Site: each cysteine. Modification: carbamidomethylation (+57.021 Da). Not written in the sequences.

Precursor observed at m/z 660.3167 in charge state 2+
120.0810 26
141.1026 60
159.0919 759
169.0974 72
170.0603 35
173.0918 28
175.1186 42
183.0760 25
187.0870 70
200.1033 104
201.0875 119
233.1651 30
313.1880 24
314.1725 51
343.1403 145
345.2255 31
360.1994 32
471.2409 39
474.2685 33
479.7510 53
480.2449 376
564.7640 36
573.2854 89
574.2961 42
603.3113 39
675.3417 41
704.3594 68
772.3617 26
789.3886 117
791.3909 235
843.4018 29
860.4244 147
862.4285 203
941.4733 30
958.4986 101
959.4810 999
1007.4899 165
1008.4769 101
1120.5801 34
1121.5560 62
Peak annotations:
y9 959.4810
Imm-W 159.0919
y9++ 480.2449
y7 791.3909
y8 862.4285
b3-H2O 343.1403
y10++ 573.2854
internal-PA 169.0974
y6 704.3594
internal-PA-CO 141.1026
y1 175.1186
y9-H2O++ 471.2409
y5 603.3113
y4 474.2685
y3 345.2255
y9-H2O 941.4733
Interpretation: SSWPASTQ[+0.9840]EGLR
ID confidence: 0.99
Theoretical neutral mass: 1318.6153 Da
Cleavages seen: 9 of 11
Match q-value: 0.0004
Observed mass: 1318.619 Da

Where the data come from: Material from Homo sapiens was analysed. Sample details: strain: HEK293A; material: cell lysate immunoprecipitate; extract: S-protein agarose pull-down, SDS-PAGE gel slices, trypsin digest. Proteolysis: trypsin. Recorded with HCD fragmentation (instrument: LTQ Orbitrap Elite).